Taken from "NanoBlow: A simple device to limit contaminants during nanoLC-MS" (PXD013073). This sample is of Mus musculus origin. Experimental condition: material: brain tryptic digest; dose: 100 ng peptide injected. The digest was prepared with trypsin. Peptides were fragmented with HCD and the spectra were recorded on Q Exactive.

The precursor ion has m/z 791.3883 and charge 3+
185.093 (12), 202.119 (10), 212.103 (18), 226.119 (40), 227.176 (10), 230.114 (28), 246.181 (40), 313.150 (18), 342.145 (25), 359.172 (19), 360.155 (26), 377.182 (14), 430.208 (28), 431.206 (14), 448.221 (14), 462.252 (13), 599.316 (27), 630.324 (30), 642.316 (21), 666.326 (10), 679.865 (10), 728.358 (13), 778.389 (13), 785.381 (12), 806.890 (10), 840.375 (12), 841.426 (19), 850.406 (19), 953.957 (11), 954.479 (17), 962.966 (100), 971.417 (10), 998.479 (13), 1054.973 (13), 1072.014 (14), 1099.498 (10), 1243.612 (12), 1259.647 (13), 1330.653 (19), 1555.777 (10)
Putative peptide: QTFAPQSGPQSSSDILEHTDVK, probability 0.99
Mods: none | Elemental formula: C101H158N28O38 | Calculated mass: 2371.1292 Da | Precursor mass error: +5.8 ppm | Matched intensity: 76% | Bonds covered: 13 of 21 | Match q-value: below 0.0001 | Protein match: Reticulon-3 (Rtn3, Q9ES97) | Location: 710-731 | Protein's organism: Mus musculus | Stretches of unproven order: Q1-T2, P5-Q6, P9-Q10, S12-I15, T19-D20, V21-K22
Explained peaks: 962.966 y18^2, 226.119 int. PQ, 246.181 y2, 430.208 b4-18, 230.114 b2, 599.316 y5, 360.155 b3-17, 359.172 b3-18, 1330.653 y12, 841.426 y7, 850.406 y16^2, 212.103 b2-18, 313.150 int. PQS, 377.182 b3, 448.221 b4, 1072.014 y20^2, 778.389 y14^2, 1054.973 b20-18^2, 462.252 y4, 728.358 y6, 998.479 y19^2, 1243.612 y11, 785.381 precursor-18^3, 953.957 y18-18^2, 806.890 y15^2, 202.119 a2, 227.176 int. IL, 1555.777 y14